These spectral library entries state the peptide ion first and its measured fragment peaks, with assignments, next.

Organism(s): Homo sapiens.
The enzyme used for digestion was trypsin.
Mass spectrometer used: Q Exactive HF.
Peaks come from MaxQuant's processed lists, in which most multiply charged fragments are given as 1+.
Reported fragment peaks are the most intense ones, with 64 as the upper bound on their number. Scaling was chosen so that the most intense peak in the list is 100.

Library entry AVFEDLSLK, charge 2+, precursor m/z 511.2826
147.1127 100 y1
171.1123 81 b2
173.1282 50 internal LS-CO
175.1185 48
201.1238 51 internal LS
347.2277 42 y3
460.3101 49 y4
536.4055 36
575.3375 66 y5
704.3705 47 y6
851.4449 87 y7
Probability: 99%

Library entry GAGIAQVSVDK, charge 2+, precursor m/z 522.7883
147.1126 23 y1
155.1178 7
169.1330 7
171.0762 7
171.1131 13
175.1190 25
183.1127 16
183.1488 7
185.0919 9
185.1650 7
186.0871 32 b3
187.1074 8
187.1435 12
197.1280 8
199.1804 40
200.1035 30
200.1390 45
201.1237 8
202.0826 11
215.1387 9
217.0816 7
217.4106 30
227.1754 7
228.1341 24
238.1192 12
242.1502 13 internal AGI
245.0771 9
249.1601 7
253.1656 8
262.1393 26 y2
271.1750 40 a4
299.1712 16 b4
300.0572 14
310.1152 17
342.2160 10
352.1959 8 b5-H2O
361.2083 12 y3
368.1924 14
379.7110 11
388.2533 7
448.2394 42 y4
467.2597 7
489.2774 10
547.3090 32 y5
586.3691 20
588.3124 6
590.3255 19
658.3418 20 y6-NH3
661.3607 16
675.3660 19 y6
685.4354 15
702.3758 13
703.3809 24
732.3568 9
746.4037 100 y7
758.4080 17
772.4629 16
816.4554 7
819.3794 36
843.4981 11
845.4400 8
916.5031 17 y9
932.4705 12
1044.5405 15
Probability: 99%

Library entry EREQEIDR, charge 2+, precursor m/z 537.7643
146.0599 41
147.1134 20
149.0450 9
155.0817 9
157.1333 13
158.0927 9 y1-NH3
165.0555 9
167.0559 9
173.0918 12
174.0553 50
175.1190 74 y1
193.1704 8
201.0871 9
201.1238 17
219.1123 9
223.0658 10
233.1647 8
241.1336 21
259.1469 10
266.1498 9
269.1279 17 b2-NH3
272.1701 33
273.1195 13 y2-NH3
290.1462 30 y2
294.1409 10
299.0602 100
302.1138 58
312.1542 10
369.1905 14
403.2292 51 y3
415.1982 9 b3
416.0396 16
482.7349 10
514.2557 21
520.2930 9
532.2726 92 y4
642.3217 10 y5-H2O
643.3044 33 y5-NH3
660.3333 38 y5
661.3240 15
720.0164 15
773.4054 37
942.4940 8
Probability: 99%

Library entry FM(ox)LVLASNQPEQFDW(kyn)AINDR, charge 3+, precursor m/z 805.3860
157.1336 26
159.0754 26 internal AS
174.0557 31
175.1194 55 y1
190.4054 24
199.1077 43 internal PE-CO
201.1233 37
214.0865 84
227.1029 55 internal PE
295.1107 81 b2
304.5034 40
355.1599 43 internal QPE
404.1882 63 y3
408.1965 75 b3
574.2608 24
588.3077 38 y5
633.3616 70
691.3831 26 b6
778.3802 70 y6
879.6771 25
893.4113 98 y7
1040.4762 100 y8
1168.5405 56 y9
1279.5720 38 y10-H2O
1394.6130 77 y11
1395.6425 32
1480.2188 27
2111.7681 31
Probability: 90%